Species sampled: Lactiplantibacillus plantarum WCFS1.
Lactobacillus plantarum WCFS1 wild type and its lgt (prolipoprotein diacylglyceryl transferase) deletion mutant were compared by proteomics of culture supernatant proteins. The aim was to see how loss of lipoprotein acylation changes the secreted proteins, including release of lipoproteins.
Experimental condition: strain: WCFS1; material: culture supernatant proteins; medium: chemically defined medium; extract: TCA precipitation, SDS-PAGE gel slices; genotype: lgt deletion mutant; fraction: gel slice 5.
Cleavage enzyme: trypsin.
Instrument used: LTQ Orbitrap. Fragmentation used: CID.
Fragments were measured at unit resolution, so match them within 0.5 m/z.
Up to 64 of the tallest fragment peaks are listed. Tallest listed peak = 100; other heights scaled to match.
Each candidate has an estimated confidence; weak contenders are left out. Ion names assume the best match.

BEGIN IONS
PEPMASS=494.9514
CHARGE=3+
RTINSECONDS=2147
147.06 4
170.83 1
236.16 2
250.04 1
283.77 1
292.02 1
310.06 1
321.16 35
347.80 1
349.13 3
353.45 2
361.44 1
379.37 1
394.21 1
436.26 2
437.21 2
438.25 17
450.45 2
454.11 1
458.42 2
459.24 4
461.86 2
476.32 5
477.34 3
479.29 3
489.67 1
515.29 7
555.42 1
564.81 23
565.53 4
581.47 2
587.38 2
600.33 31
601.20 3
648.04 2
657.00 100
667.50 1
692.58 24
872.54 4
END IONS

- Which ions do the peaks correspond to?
  y10^3+ (438.25) | y7^2+ (515.29) | y8^2+ (564.81) | y9^2+ (600.33) | y10^2+ (657.00) | y11^2+ (692.58) | b8 (872.54)

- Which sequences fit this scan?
  VALAVDRFLWHR
Posterior probability: 0.99
Also possible: none in contention

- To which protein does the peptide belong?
  Cell surface hydrolase, DUF915 family,membrane-bound (lp_2519, F9UR44), residues 276 to 287.

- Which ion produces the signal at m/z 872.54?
  m/z 872.54 = b8; the first 8 residues (VALAVDRF), charge 1+.

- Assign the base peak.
  m/z 657.00 is assigned as y10^2+, that is, the last 10 residues (LAVDRFLWHR), charge 2+.

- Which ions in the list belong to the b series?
  b8.